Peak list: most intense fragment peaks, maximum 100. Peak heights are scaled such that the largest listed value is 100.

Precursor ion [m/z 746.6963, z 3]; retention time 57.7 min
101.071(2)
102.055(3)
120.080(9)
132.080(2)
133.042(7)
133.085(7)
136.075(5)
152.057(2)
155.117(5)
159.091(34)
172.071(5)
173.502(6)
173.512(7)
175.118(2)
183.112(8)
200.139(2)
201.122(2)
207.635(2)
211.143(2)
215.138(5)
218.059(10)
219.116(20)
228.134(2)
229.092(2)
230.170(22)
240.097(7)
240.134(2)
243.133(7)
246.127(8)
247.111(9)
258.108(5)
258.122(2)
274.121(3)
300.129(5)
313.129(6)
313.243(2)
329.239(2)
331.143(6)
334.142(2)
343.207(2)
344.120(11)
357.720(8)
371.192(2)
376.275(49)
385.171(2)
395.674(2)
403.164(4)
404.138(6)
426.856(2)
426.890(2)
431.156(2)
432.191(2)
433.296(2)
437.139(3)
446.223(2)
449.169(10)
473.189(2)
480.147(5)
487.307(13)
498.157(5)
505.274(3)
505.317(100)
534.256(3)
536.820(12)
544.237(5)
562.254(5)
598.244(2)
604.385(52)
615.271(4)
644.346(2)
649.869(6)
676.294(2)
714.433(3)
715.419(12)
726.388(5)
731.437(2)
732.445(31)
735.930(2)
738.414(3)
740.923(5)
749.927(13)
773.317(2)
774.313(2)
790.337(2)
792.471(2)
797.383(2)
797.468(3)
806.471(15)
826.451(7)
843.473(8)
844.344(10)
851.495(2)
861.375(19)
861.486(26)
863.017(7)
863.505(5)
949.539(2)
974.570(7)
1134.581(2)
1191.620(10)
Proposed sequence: M(ox)VSDINNAWGC(cam)LEQVEK(tmt) 0.99
Modified residues: oxidation on M1, carbamidomethylation on C11 and a TMT 6/10/11-plex tag on K17
Monoisotopic mass: 2237.0659 Da
Explained intensity: 72%
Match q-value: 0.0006
Precursor neutral mass: 2237.067 Da
Order not fixed by the main ion series: M1-V2, G10-C11
Labelled peaks:
ion	m/z
y1+	376.275
y2+	505.317
y3+	604.385
y4+	732.445
y5+	861.486
y6+	974.570
y8+	1191.620
b2+	247.111
b3+	334.142
b4+	449.169
b5+	562.254
b6+	676.294
b7+	790.337
b8+	861.375
y2-H2O+	487.307
y4-H2O+	714.433
y4-NH3+	715.419
y4-H2O++	357.720
y5-H2O+	843.473
b2-CH4SO+	183.112
b4-CH4SO+	385.171
b4-H2O+	431.156
b5-H2O+	544.237
b7-NH3+	773.317
b8-NH3+	844.344
a2+	219.116
a5+	534.256
internal IN-CO	200.139
internal LE-CO	215.138
internal GC(cam)	218.059
internal IN	228.134
internal NN	229.092
internal EQ-H2O	240.097
internal LE	243.133
internal C(cam)L-CO	246.127
internal EQ	258.108
internal AW	258.122
internal C(cam)L	274.121
internal NNA	300.129
internal GC(cam)L	331.143
internal LEQ	371.192
internal C(cam)LE	403.164
internal WGC(cam)	404.138
Imm-Q	101.071
Imm-E	102.055
Imm-C(cam)	133.042
Imm-W	159.091
whole tag	230.170

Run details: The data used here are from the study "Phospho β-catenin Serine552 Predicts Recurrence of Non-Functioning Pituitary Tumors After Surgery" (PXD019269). The sample under study is from Homo sapiens. The sample: material: pituitary tumour tissue; clinical group: non-functioning pituitary tumour; extract: TiO2 phosphopeptide enrichment; tmt channels: non-invasive/non-recurrent (126), invasive (127, 129), recurrent (130); fraction: bRPLC fraction 2. The enzyme used for digestion was trypsin. Spectra from LTQ Orbitrap, fragmentation method HCD.